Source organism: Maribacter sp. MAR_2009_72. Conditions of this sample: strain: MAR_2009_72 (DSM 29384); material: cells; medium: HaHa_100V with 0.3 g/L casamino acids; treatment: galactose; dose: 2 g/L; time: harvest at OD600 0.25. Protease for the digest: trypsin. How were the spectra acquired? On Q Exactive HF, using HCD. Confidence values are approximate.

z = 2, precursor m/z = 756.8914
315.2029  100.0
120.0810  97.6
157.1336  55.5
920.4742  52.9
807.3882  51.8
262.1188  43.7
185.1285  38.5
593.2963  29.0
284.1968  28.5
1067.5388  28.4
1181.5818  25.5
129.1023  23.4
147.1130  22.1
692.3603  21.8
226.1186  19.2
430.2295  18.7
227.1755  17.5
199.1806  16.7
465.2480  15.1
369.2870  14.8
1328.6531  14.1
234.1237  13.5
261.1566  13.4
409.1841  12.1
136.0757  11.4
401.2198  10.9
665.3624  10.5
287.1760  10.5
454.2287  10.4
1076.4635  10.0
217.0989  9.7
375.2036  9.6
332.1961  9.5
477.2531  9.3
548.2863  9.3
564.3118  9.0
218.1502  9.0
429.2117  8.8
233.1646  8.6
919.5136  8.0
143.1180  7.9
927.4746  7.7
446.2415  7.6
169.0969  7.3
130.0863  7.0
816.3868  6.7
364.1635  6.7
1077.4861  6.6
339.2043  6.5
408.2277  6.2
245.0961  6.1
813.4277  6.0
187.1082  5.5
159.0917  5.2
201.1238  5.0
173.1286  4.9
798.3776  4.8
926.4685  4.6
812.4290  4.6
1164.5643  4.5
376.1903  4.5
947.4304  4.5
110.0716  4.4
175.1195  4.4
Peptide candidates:
#1 ALFNFLDVYDPAK | 0.99
Modified residues: none; Precursor error: +1.5 ppm; Intensity explained: 63%; Bonds covered: 10 of 12; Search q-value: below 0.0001; Order taken from the database: A1-L2, F5-L6
Assigned peaks: 315.2029 y3, 120.0810 imm F, 157.1336 a2, 807.3882 y7, 262.1188 FN internal, 185.1285 b2, 593.2963 y5, 1067.5388 y9, 1181.5818 y10, 129.1023 y1-H2O, 147.1130 y1, 692.3603 y6, 430.2295 y4, 1328.6531 y11, 234.1237 FN-CO internal, 409.1841 FNF internal, 136.0757 imm Y, 375.2036 LFN internal, 332.1961 b3, 218.1502 y2, 429.2117 b4-NH3, 446.2415 b4, 169.0969 PA internal, 130.0863 y1-NH3, 201.1238 y2-NH3, 1164.5643 y10-NH3
Probably mixed in: LLGIPQLDAETSTNFTVGFGGK [z=3] - 227.1755 b2, 261.1566 y3, 284.1968 b3, 465.2480 y5, 564.3118 y6, 665.3624 y7, 812.4290 y8, 926.4685 y9